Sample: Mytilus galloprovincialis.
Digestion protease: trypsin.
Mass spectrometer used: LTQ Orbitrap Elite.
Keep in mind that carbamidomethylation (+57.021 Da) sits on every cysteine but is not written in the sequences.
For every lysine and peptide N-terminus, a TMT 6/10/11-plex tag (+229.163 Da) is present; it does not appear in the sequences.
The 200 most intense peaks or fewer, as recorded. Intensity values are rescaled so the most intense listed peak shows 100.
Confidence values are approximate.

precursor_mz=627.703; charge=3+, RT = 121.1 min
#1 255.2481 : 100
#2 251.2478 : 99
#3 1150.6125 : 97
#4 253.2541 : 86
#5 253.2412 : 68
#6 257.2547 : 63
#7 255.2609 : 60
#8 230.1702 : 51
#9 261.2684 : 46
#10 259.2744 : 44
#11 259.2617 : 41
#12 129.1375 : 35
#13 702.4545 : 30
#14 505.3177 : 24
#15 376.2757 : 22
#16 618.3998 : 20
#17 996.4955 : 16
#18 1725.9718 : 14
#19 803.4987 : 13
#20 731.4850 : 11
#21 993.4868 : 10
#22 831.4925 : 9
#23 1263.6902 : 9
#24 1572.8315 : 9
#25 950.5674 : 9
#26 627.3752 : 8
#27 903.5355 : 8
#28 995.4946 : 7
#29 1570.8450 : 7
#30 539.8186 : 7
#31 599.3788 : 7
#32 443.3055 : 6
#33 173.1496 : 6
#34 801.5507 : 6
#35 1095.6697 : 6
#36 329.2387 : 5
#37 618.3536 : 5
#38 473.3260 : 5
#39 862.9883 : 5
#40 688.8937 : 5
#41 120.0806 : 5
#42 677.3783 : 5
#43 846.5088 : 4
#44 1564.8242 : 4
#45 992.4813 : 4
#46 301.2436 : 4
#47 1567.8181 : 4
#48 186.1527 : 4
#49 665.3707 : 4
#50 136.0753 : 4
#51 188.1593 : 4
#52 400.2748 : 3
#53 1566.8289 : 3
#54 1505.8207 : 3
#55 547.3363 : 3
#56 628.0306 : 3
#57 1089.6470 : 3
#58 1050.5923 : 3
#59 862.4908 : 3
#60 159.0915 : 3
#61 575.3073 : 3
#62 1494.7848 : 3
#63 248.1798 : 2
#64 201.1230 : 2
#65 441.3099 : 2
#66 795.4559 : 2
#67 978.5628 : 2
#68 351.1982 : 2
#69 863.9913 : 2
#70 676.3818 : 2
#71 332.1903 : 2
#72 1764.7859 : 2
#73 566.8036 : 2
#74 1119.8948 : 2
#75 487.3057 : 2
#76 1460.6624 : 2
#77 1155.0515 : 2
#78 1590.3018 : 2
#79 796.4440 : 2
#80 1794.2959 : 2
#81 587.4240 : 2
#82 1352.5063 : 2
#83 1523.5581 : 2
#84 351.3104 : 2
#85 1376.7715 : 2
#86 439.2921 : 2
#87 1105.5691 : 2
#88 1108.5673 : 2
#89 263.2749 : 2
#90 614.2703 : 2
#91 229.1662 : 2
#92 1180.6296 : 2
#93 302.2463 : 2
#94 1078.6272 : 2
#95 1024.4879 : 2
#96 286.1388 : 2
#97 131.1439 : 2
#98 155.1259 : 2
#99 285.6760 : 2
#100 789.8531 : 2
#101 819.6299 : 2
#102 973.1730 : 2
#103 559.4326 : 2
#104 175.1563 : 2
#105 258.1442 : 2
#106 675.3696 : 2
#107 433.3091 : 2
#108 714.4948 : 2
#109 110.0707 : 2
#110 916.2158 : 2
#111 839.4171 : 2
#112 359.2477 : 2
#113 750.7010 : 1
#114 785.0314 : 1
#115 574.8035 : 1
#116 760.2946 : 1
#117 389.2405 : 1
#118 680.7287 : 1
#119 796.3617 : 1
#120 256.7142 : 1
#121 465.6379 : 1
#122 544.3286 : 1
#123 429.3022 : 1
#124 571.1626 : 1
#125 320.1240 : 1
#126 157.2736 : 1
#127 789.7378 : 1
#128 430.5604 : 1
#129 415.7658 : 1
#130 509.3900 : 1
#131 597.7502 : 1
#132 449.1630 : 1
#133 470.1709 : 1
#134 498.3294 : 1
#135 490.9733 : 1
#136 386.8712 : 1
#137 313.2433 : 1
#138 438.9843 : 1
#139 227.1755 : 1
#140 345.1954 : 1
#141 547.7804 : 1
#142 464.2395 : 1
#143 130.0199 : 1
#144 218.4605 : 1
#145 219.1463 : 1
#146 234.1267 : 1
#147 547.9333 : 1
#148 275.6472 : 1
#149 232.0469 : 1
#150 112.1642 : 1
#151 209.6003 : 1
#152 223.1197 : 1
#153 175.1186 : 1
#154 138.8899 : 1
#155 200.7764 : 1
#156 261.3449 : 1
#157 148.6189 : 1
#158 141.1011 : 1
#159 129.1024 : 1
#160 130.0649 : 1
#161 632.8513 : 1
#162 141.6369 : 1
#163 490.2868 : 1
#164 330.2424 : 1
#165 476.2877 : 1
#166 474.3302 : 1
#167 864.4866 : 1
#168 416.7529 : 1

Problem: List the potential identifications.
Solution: KDEFGDILEK
Match confidence: confident
Other possibilities: none in contention

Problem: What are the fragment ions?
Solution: y(1)+ (376.2757) | y(2)+ (505.3177) | y(3)+ (618.3998) | y(4)+ (731.4850) | y(5)+ (846.5088) | y(6)+ (903.5355) | y(7)+ (1050.5923) | b(1)+ (587.4240) | b(2)+ (702.4545) | b(3)+ (831.4925) | b(4)+ (978.5628) | b(6)+ (1150.6125) | b(7)+ (1263.6902) | b(8)+ (1376.7715) | b(8)++ (688.8937) | b(9)+ (1505.8207) | y(1)-NH3+ (359.2477) | y(2)-H2O+ (487.3057) | b(6)-H2O++ (566.8036) | a(1)+ (559.4326) | a(3)+ (803.4987) | a(4)+ (950.5674) | internal GDI (286.1388) | internal FGD (320.1240) | internal DEFG (449.1630) | imm F (120.0806) | cleaved tag (230.1702) | reporter ion (129.1375) | reporter ion (131.1439)

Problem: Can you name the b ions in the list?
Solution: b1, b2, b3, b4, b6, b7, b8 and b9.

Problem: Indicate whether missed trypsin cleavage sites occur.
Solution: 1 skipped, after K1.